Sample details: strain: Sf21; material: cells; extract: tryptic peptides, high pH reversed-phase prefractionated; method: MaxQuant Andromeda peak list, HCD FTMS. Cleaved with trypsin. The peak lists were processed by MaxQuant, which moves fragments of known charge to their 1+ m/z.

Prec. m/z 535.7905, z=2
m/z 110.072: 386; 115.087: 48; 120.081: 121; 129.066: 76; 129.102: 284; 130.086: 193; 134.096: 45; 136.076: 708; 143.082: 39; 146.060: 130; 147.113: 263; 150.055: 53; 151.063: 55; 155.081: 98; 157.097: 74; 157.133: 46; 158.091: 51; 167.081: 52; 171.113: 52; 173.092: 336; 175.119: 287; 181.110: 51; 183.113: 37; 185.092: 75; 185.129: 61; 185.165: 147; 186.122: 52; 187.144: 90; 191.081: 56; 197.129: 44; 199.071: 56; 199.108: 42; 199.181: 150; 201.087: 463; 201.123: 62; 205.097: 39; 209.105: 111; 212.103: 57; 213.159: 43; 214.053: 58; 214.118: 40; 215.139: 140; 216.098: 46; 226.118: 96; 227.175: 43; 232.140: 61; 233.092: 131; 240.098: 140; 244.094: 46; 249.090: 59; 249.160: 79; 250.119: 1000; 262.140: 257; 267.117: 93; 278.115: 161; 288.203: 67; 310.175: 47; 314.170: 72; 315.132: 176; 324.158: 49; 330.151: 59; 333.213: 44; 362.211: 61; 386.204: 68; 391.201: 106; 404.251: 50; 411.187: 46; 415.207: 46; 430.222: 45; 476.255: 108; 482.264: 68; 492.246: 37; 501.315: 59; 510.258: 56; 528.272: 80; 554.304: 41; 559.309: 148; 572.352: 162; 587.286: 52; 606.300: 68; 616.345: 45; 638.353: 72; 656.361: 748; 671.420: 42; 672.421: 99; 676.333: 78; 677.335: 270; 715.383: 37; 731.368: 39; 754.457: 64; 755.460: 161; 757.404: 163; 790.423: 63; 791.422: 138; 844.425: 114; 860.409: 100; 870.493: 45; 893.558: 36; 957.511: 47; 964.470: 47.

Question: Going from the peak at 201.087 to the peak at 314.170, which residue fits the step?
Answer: The observed gap, 113.083, agrees with the residue mass of leucine or isoleucine (L/I), 113.084.

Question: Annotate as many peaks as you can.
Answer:
147.113 → y1
333.213 → y3
559.309 → y5
656.361 → y6
757.404 → y7
870.493 → y8
201.087 → b2
314.170 → b3
129.102 → y1-18
130.086 → y1-17
638.353 → y6-18
173.092 → a2
324.158 → PPE internal
411.187 → PPES internal
510.258 → PPESV internal

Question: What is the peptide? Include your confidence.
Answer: AEITPPESVK 99%

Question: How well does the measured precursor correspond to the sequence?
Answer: Expected m/z 535.7900; deviation +0.8 ppm.

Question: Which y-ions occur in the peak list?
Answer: y1, y3, y5, y6, y7 and y8.